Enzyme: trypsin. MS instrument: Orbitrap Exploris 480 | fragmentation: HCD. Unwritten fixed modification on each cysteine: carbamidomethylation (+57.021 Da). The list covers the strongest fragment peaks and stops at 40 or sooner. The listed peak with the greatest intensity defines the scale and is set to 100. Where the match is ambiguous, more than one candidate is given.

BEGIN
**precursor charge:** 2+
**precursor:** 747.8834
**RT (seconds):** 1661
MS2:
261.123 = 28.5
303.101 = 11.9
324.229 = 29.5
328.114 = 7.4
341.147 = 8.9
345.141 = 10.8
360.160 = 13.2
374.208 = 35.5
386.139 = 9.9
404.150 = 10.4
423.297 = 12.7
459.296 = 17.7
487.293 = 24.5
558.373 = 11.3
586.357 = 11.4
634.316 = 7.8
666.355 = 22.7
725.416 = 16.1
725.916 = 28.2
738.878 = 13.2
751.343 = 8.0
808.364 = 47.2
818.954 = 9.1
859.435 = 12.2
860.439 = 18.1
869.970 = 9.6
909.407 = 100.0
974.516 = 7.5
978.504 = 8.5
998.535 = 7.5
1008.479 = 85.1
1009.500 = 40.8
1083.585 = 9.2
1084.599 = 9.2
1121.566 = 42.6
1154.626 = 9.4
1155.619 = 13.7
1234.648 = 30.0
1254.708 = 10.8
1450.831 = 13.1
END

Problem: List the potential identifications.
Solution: YPLLVTGMTGGTER (prob. 0.99)

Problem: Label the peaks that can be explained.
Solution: y7 at 751.343, y8 at 808.364, y9 at 909.407, y10 at 1008.479, y11 at 1121.566, y12 at 1234.648, y13(2+) at 666.355, b2 at 261.123, b3 at 374.208, b4 at 487.293, b5 at 586.357, a4 at 459.296, precursor-H2O(2+) at 738.878, internal PLL at 324.229, internal GGTE at 345.141, internal PLLV at 423.297